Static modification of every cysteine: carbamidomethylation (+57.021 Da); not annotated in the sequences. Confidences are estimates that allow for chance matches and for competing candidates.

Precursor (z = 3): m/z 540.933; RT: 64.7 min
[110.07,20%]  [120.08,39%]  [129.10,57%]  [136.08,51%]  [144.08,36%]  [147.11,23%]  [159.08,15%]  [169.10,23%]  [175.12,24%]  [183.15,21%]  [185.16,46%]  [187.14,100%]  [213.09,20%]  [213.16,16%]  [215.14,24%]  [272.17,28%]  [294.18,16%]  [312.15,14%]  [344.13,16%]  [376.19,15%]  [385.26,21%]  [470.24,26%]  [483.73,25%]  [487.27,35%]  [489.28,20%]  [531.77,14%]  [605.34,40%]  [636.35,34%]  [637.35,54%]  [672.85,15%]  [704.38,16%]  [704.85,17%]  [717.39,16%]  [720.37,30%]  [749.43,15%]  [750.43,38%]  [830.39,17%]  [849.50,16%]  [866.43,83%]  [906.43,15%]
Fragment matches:
ion	m/z
y1	175.12
y2	272.17
y3	385.26
y5	605.34
y6	720.37
y8	906.43
b4	487.27
b7	830.39
internal PMD	344.13
imm(Y)	136.08
Peptide matches:
1. KMQVPMDADGYIPR (99%)

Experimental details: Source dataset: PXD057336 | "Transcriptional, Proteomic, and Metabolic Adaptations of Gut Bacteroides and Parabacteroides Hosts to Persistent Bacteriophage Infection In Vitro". Cleaved with trypsin. Recorded with HCD fragmentation (instrument: Orbitrap Exploris 480).